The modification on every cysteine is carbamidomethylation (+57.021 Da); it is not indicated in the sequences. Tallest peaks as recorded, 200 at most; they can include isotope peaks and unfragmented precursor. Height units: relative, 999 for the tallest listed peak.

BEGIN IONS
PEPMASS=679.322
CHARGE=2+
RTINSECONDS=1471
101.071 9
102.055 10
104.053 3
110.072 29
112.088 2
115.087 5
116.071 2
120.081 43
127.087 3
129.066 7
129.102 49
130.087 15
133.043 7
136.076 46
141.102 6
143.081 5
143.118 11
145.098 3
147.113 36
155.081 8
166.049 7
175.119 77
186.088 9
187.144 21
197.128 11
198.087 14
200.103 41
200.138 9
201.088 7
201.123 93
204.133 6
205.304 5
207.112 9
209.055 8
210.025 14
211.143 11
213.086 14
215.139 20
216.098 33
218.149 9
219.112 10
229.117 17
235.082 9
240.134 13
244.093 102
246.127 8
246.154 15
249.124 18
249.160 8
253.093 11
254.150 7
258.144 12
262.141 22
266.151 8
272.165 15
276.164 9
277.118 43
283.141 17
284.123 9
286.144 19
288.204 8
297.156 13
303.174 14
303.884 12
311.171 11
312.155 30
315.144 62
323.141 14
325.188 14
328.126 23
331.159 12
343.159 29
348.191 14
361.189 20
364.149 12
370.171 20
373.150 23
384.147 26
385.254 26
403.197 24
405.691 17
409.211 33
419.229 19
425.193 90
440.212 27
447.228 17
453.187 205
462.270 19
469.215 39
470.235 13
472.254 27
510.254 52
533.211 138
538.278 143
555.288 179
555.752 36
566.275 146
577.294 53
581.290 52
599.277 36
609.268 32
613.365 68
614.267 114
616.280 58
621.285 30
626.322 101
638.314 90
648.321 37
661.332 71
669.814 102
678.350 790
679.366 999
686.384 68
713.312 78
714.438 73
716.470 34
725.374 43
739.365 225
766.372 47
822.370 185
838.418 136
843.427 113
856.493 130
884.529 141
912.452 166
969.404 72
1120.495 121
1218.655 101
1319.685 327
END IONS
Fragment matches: a1 = 102.055; imm(F) = 120.081; y1-H2O = 129.102; y1-NH3 = 130.087; y1 = 147.113; a2 = 216.098; b2 = 244.093; y2 = 262.141; b3-H2O = 373.150; y3 = 409.211; y4 = 510.254; y5 = 581.290; y6-NH3 = 621.285; y6 = 638.314; y7 = 739.365; y8 = 838.418
Peptide matches:
  ENFEVTGATFDK (0.90)
Theoretical neutral mass: 1356.6198 Da | Measured neutral mass: 1356.629 Da

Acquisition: Species sampled: Polytomella sp. SAG 198.80. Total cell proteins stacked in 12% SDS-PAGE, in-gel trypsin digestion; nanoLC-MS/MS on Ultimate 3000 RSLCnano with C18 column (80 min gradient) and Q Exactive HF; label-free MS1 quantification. Recorded for this sample: strain: SAG 198.80; material: cells; medium: HBP medium with butyrate (1 gC/L); time: exponential growth phase. Peptides were generated by digestion with trypsin. Acquisition instrument: Q Exactive HF.